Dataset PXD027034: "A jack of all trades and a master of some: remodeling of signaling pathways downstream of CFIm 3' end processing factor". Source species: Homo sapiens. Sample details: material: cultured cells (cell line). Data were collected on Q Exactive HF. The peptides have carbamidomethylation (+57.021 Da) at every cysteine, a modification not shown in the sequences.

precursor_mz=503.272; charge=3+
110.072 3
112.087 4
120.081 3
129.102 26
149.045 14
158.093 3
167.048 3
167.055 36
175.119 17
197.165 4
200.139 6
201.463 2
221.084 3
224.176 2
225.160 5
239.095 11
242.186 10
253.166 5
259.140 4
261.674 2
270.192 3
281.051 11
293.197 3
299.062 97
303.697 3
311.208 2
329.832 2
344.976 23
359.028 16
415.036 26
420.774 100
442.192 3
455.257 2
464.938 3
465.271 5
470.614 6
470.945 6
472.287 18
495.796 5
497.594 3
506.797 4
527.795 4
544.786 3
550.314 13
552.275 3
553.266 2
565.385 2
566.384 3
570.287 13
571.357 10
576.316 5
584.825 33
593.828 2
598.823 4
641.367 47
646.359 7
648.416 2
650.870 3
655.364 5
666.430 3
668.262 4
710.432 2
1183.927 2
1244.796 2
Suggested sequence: KLS(+79.97)SGDLRVPVTR (confidence 0.98)
Elemental formula: C61H111N20O22P
Share of listed intensity explained: 46%
Species: Homo sapiens
Observed mass: 1506.794 Da
Residues the ladder does not order: K1-L2, G5-D6, L7-R8, P10-T12
Ion assignments: 112.087 [Imm-R-17]; 158.093 [y1-17]; 175.119 [y1]; 224.176 [b2-18]; 225.160 [b2-17]; 242.186 [b2]; 259.140 [y2-17]; 270.192 [LR internal]; 311.208 [b3-98]; 420.774 [y7^2]; 455.257 [b5-98]; 470.614 [p-98^3]; 470.945 [p-98^3 iso1]; 472.287 [y4]; 497.594 [p-17^3]; 506.797 [y9^2]; 550.314 [y10^2]; 570.287 [b6-98]; 571.357 [y5]; 584.825 [y11-98^2]; 641.367 [y12-98^2]; 668.262 [b6]; 710.432 [y6-17]